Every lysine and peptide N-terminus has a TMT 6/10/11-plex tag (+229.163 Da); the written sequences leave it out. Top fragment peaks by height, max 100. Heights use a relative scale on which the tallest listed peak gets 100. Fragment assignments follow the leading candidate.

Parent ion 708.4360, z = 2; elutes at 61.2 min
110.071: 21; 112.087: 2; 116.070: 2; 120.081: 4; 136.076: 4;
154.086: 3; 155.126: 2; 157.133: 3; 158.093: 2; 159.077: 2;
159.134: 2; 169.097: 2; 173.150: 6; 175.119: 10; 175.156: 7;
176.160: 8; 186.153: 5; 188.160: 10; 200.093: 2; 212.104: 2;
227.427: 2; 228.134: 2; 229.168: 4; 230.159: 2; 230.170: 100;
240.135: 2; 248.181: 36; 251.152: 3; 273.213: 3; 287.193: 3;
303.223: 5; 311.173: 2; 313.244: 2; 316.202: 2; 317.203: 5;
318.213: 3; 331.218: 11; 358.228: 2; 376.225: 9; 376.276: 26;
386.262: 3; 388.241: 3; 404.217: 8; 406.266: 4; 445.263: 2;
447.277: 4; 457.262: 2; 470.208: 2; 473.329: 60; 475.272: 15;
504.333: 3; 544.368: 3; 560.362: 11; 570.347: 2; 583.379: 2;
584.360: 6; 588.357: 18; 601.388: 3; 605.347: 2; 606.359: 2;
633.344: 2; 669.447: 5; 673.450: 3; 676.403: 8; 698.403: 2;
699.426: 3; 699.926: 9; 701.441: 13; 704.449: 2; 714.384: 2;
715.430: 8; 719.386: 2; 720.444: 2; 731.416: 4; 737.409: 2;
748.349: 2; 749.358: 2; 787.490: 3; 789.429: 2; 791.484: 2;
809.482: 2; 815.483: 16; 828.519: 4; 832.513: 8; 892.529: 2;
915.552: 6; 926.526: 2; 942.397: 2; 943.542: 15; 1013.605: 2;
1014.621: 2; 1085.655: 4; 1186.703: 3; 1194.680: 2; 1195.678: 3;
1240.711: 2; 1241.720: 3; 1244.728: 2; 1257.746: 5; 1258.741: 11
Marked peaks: {"376.28": "y1", "473.33": "y2", "601.39": "y3", "715.43": "y4", "828.52": "y5", "1085.66": "y8", "331.22": "b1", "388.24": "b2", "475.27": "b3", "588.36": "b4", "701.44": "b5", "815.48": "b6", "943.54": "b7", "583.38": "y3-H2O", "584.36": "y3-NH3", "698.40": "y4-NH3", "457.26": "b3-H2O", "570.35": "b4-H2O", "303.22": "a1", "447.28": "a3", "560.36": "a4", "673.45": "a5", "787.49": "a6", "915.55": "a7", "699.43": "precursor-H2O^2+", "699.93": "precursor-NH3^2+", "230.17": "cleaved tag"}
Ranking:
#1 TGSLLNQPK (99%)
PTMs: only the fixed ones; Mass error: +1.8 ppm; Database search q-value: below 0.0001; Protein's organism: Homo sapiens; Precursor neutral mass: 1414.857 Da; Order not shown by the fragments: none

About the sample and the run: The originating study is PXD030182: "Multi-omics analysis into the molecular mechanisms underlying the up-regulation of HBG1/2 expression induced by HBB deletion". Biological source: Homo sapiens. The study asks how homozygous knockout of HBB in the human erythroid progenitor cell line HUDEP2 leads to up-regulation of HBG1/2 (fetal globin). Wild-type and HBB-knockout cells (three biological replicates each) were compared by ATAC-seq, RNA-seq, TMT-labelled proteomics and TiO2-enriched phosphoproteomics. The sample: strain: HUDEP2; material: cells; mixed conditions: wild type and HBB knockout. Proteins were proteolysed with trypsin. Fragmentation by HCD; spectra measured on LTQ Orbitrap.